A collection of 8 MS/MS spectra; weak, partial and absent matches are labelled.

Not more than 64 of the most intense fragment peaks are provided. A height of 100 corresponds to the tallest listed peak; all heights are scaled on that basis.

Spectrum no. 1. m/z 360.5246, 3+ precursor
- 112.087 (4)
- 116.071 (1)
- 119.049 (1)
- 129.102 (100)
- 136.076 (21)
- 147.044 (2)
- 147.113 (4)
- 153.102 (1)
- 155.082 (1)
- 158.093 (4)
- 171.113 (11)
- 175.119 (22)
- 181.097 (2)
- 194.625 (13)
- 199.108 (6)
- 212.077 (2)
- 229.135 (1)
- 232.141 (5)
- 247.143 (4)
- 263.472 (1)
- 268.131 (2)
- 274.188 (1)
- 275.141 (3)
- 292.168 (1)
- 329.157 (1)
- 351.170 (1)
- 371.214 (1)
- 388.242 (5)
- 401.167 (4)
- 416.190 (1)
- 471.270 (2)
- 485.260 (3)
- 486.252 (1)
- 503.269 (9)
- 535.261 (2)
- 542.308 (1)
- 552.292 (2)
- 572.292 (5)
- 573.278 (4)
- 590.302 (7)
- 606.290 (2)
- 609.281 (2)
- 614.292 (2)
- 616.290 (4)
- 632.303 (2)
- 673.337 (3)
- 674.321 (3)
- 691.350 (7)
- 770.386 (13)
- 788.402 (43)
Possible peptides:
#1 KYGRGDIDR [70%]
Fragment matches: 175.119 is y1; 788.402 is y7; 263.472 is y7^3; 292.168 is b2; 158.093 is y1-NH3; 770.386 is y7-H2O; 275.141 is b2-NH3; 329.157 is int RGD; 401.167 is int GDID; 112.087 is imm. R-NH3; 136.076 is imm. Y

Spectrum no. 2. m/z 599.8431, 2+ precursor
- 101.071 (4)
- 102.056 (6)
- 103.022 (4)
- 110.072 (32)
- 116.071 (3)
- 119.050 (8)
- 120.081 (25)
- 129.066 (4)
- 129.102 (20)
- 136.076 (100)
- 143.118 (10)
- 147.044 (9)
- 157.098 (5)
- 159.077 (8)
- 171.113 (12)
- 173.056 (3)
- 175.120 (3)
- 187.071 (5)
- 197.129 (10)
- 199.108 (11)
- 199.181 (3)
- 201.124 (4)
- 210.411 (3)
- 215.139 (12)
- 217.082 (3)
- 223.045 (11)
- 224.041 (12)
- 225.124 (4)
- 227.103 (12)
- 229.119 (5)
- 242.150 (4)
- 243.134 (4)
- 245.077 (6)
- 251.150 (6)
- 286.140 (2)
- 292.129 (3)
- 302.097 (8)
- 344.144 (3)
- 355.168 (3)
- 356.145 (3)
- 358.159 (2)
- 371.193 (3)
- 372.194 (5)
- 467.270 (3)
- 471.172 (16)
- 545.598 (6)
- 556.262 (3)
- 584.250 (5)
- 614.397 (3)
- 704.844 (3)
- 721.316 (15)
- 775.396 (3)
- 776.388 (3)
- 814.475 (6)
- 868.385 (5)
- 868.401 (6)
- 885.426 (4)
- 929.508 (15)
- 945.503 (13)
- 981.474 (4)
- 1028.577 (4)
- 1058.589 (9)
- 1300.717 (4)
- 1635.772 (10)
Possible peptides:
#1 VAVDAELNLVR [90%]
Fragment matches: 175.120 is y1; 614.397 is y5; 814.475 is y7; 929.508 is y8; 1028.577 is y9; 171.113 is b2; 143.118 is a2; 102.056 is imm. E

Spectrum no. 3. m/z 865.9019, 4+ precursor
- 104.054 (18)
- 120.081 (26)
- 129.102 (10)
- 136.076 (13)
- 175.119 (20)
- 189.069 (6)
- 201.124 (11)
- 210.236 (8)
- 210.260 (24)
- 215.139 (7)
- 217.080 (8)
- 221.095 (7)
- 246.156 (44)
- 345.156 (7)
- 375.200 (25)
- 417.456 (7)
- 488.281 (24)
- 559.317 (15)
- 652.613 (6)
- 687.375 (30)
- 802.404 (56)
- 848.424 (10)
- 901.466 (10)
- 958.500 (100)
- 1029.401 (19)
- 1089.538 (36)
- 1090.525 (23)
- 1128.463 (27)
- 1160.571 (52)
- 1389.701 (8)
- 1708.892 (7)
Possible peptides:
#1 YGFDAETC[+71.0371]AVLTSIDEQSADIAMGVDQALEAR [90%]
Fragment matches: 175.119 is y1; 246.156 is y2; 375.200 is y3; 488.281 is y4; 559.317 is y5; 687.375 is y6; 802.404 is y7; 901.466 is y8; 958.500 is y9; 1089.538 is y10; 1160.571 is y11; 221.095 is b2; 1029.401 is b9; 1128.463 is b10; 189.069 is int MG; 201.124 is int SI; 215.139 is int LT; 345.156 is int C[+71.0371]AV; 104.054 is imm. M; 120.081 is imm. F; 136.076 is imm. Y

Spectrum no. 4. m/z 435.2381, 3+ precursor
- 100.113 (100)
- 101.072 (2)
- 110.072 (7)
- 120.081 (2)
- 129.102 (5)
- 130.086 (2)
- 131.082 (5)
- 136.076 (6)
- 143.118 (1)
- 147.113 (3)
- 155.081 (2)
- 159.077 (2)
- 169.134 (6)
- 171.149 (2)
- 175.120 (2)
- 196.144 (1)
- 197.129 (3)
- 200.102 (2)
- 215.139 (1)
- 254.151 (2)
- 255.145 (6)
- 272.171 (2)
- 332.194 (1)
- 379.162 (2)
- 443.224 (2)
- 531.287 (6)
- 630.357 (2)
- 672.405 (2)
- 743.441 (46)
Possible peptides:
#1 SAYGPVVVAQNAK [90%]
Fragment matches: 147.113 is y1; 332.194 is y3; 531.287 is y5; 630.357 is y6; 159.077 is b2; 379.162 is b4; 129.102 is y1-H2O; 130.086 is y1-NH3; 443.224 is y4-NH3; 131.082 is a2; 101.072 is imm. Q; 136.076 is imm. Y

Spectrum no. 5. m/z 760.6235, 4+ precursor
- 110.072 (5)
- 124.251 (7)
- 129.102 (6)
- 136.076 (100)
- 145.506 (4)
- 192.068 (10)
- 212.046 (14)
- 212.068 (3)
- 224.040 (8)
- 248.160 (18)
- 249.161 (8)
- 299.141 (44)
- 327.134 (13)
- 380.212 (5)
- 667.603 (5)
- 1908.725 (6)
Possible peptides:
#1 YYIYPGDEERYLHPENGGTPLVIDTK [60%]
Fragment matches: 248.160 is y2; 327.134 is b2; 129.102 is y1-H2O; 299.141 is a2; 110.072 is imm. H; 136.076 is imm. Y

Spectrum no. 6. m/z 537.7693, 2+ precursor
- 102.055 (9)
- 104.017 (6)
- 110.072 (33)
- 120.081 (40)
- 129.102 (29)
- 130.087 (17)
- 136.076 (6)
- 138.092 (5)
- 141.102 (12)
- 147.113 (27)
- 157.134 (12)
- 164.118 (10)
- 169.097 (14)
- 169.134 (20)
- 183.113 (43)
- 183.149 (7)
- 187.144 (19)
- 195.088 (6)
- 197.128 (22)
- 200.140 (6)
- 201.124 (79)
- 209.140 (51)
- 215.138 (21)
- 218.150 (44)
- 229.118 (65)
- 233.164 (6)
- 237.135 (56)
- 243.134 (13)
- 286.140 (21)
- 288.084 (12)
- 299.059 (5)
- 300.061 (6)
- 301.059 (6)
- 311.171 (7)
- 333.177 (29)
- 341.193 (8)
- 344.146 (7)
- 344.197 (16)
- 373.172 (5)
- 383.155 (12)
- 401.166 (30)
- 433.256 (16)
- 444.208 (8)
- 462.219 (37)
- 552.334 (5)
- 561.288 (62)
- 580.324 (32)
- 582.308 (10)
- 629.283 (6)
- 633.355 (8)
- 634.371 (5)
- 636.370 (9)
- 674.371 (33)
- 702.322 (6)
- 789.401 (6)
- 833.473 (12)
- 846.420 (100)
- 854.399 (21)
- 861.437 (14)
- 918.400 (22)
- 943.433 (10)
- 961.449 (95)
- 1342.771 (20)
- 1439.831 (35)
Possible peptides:
#1 LDGDIVEDAK [99%]
Fragment matches: 147.113 is y1; 218.150 is y2; 333.177 is y3; 462.219 is y4; 561.288 is y5; 674.371 is y6; 789.401 is y7; 846.420 is y8; 961.449 is y9; 229.118 is b2; 286.140 is b3; 401.166 is b4; 129.102 is y1-H2O; 130.087 is y1-NH3; 200.140 is y2-H2O; 444.208 is y4-H2O; 943.433 is y9-H2O; 383.155 is b4-H2O; 201.124 is a2; 373.172 is a4; 288.084 is int DGD; 344.146 is int VED; 102.055 is imm. E

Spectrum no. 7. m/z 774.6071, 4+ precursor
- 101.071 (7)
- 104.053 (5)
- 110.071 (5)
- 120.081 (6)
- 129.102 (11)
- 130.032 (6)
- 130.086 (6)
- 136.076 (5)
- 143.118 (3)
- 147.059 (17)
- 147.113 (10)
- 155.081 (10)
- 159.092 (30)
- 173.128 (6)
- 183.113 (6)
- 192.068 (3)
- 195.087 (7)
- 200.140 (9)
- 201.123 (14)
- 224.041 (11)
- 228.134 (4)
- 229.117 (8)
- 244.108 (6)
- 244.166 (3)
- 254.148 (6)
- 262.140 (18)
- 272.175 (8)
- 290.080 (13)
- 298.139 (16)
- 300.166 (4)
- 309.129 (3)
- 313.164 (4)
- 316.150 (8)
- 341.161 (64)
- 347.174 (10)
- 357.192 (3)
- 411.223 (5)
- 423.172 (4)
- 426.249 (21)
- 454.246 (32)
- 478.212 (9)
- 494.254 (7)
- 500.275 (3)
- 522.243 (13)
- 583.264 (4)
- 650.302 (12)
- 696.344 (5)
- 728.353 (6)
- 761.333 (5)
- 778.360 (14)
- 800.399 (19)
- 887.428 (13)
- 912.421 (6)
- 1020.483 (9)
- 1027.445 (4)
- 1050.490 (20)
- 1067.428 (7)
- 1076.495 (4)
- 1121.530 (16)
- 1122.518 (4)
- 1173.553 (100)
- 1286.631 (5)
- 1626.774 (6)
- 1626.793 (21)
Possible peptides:
#1 GHNNVQGAC[+71.0371]DMGTLPGWLPGYQHITDDK [90%]
Fragment matches: 147.113 is y1; 262.140 is y2; 478.212 is y4; 728.353 is y6; 1076.495 is y9; 1173.553 is y10; 1286.631 is y11; 1626.793 is y14; 195.087 is b2; 309.129 is b3; 423.172 is b4; 522.243 is b5; 650.302 is b6; 778.360 is b8; 1067.428 is b10; 129.102 is y1-H2O; 130.086 is y1-NH3; 761.333 is b8-NH3; 341.161 is int PGW; 357.192 is int GWL; 454.246 is int LPGW; 583.264 is int PGYQH; 696.344 is int PGYQHI; 101.071 is imm. Q; 104.053 is imm. M; 110.071 is imm. H; 136.076 is imm. Y; 159.092 is imm. W

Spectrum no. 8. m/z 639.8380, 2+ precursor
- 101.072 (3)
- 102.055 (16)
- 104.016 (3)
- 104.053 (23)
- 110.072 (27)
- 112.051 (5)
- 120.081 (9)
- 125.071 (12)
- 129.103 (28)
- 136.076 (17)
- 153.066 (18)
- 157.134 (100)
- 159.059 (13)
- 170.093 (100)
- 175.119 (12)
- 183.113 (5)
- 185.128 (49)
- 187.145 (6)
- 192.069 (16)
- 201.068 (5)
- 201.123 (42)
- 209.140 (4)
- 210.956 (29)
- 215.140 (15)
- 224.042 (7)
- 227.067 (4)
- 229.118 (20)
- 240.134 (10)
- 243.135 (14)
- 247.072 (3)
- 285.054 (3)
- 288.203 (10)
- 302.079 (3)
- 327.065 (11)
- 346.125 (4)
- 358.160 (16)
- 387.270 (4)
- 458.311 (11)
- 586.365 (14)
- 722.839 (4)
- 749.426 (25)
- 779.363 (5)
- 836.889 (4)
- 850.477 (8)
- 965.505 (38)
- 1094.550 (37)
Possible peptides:
#1 ALEDTYQAVLR [99%]
Fragment matches: 175.119 is y1; 288.203 is y2; 387.270 is y3; 458.311 is y4; 586.365 is y5; 749.426 is y6; 850.477 is y7; 965.505 is y8; 1094.550 is y9; 185.128 is b2; 157.134 is a2; 346.125 is int EDT; 358.160 is int LED; 101.072 is imm. Q; 102.055 is imm. E; 136.076 is imm. Y

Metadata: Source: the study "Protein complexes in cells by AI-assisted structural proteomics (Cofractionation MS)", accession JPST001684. Sample species: Bacillus subtilis subsp. subtilis str. 168. Digested with trypsin. The instrument was Q Exactive.